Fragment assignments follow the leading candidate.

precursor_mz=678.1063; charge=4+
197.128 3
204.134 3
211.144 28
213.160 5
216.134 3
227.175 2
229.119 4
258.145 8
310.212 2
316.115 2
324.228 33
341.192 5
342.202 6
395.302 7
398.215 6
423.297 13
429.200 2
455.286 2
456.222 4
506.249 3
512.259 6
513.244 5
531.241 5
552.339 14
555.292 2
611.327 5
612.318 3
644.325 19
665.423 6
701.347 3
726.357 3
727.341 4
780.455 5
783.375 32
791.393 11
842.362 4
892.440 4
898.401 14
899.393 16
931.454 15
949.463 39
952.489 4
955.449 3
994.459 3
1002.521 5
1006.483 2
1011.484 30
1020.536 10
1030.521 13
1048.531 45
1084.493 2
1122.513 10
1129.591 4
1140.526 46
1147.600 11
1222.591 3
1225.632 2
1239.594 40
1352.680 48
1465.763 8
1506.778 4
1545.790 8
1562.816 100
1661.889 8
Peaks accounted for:
y14	1562.816
y12	1352.680
y10	1140.526
b10	1048.531
y11	1239.594
b9	949.463
int. PIL	324.228
y7	783.375
y9	1011.484
int. PI	211.144
b6	644.325
b9-H2O	931.454
int. PILVE	552.339
y8	898.401
b10-H2O	1030.521
int. VPIL	423.297
b11	1147.600
b7	791.393
a10	1020.536
y10-H2O	1122.513
y14-NH3	1545.790
y13	1465.763
int. TGV	258.145
y15	1661.889
y3	398.215
int. LVE	342.202
y4	512.259
int. PILVEL	665.423
int. LV	213.160
y5	611.327
b5	531.241
y2	341.192
b8	892.440
b11-H2O	1129.591
int. VE	229.119
int. VP	197.128
y6	726.357
y9-NH3	994.459
y9²⁺	506.249
b2	216.134
int. VPI	310.212
int. GEE	316.115
int. IL	227.175
int. ILVE	455.286
int. GEEL	429.200
Call: SKGEELFTGVVPILVELDGDVNGH[+57.0215]K
How sure: more likely than not, 65%
Next best: SKGEELFTGVVPILVELDGDVNGHK[+57.0215] (less likely, 5%)
The doubt is over which residue is modified.
Precursor neutral mass: 2708.396 Da

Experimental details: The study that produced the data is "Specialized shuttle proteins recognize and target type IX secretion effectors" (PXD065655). The sample is from Flavobacterium johnsoniae. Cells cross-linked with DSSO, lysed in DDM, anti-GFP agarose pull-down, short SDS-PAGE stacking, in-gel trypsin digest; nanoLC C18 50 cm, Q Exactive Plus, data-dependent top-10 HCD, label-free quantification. The digestion used trypsin. Measurements were performed with Q Exactive Plus as the instrument. The software merged each recognised isotope cluster into one peak at charge 1.